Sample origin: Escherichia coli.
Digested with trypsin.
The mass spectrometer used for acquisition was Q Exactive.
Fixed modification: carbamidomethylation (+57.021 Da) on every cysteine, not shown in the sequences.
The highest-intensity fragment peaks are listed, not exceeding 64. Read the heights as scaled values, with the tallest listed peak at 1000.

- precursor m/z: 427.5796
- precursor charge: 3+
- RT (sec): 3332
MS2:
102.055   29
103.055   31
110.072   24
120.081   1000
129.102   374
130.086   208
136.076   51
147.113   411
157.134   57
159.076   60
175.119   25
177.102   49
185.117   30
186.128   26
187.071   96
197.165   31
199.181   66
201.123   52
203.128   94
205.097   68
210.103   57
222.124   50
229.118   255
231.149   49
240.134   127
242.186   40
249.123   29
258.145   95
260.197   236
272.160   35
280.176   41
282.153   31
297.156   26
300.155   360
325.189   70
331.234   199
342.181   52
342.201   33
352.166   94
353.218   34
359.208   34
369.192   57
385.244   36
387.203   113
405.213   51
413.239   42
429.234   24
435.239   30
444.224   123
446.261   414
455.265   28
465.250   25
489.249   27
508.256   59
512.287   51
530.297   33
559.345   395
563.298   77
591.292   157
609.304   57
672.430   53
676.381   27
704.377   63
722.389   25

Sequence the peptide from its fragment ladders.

The neutral mass of the precursor (m/z 427.5796, 3+) is 1279.717 Da.

Starting from water plus a proton (19.018), the y series reads from the C-terminus:
y1 147.113: +128.095 = K
y2 260.197: +113.084 = L/I
y3 331.234: +71.037 = A
y4 446.261: +115.027 = D
y5 559.345: +113.084 = L/I
y6 672.430: +113.085 = L/I
How far from the last y ion to MH+? 608.29 = an unread stretch

b series from the N-terminal end, starting value H+ (1.007):
b2 258.145: +257.138 = a gap, perhaps E + K, or R + T
b3 405.213: +147.068 = F
b5 609.304: +204.091 = a gap, perhaps F + G
b6 722.389: +113.085 = L/I

Partial sequence: [257.138 Da]F[204.091 Da]LLDALK. Read L as L or I.

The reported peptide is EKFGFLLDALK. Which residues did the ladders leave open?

257.138: EK, 257.138 by calculation
204.091: GF, 204.090 by calculation
Its calculated mass is 1279.718 Da, and the precursor gives 1279.717.

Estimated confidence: 99%
Peak assignments: a1 102.06, F immonium 120.08, y1-H2O 129.10, y1-NH3 130.09, y1 147.11, internal-DA-CO 159.08, internal-FG-CO 177.10, internal-DA 187.07, internal-LD-CO 201.12, internal-FG 205.10, internal-LD 229.12, b2-H2O 240.13, y2-H2O 242.19, b2 258.15, y2 260.20, y5(2+) 280.18, internal-LDA 300.16, y3 331.23, internal-LLD 342.20, internal-FGF 352.17, b3-H2O 387.20, b3 405.21, internal-LLDA 413.24, y4-NH3 429.23, b4-H2O 444.22, y4 446.26, internal-FGFL 465.25, y5 559.35, b5-H2O 591.29, b5 609.30, y6 672.43, b6-H2O 704.38, b6 722.39